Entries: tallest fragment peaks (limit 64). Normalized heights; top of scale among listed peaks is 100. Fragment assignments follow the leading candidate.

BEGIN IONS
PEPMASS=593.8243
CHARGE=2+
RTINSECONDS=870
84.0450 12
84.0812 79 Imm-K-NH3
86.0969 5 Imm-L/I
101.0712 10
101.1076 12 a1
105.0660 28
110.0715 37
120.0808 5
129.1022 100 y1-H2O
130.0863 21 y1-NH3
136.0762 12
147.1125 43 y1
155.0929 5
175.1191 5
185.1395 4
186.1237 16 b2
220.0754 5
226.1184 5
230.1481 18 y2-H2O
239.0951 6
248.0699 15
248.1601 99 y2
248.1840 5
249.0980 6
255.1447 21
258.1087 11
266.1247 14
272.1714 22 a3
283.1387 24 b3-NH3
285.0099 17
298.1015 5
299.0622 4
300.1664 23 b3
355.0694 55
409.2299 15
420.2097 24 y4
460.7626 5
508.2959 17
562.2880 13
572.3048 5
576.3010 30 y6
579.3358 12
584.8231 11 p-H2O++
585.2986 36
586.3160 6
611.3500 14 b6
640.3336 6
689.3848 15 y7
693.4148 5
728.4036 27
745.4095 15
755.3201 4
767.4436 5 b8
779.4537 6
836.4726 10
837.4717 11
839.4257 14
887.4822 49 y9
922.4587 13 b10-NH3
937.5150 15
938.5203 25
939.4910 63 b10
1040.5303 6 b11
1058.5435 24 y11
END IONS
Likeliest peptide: KGNPTLGVGDTK (confident)
Elemental formula: C50H87N15O18
Calculated mass: 1185.6354 Da
Mass error: -1.1 ppm
Share of listed intensity explained: 57%
Backbone bonds with an ion: 8 of 11
From protein: Nucleolar protein 56 (NEZAVI_LOCUS13215, A0A9P0HMM5)
Position in protein: 61-72
Protein's organism: Nezara viridula
Precursor neutral mass: 1185.634 Da
Residues whose order the peaks leave open: P4-T5, G7-V8, G9-D10

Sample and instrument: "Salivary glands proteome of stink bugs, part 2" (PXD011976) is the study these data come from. Biological source: Nezara viridula. Recorded for this sample: material: salivary glands; sex and stage: mature female; extract: soluble protein extract, trypsin digest. Protease for the digest: trypsin. Acquired on Q Exactive Plus.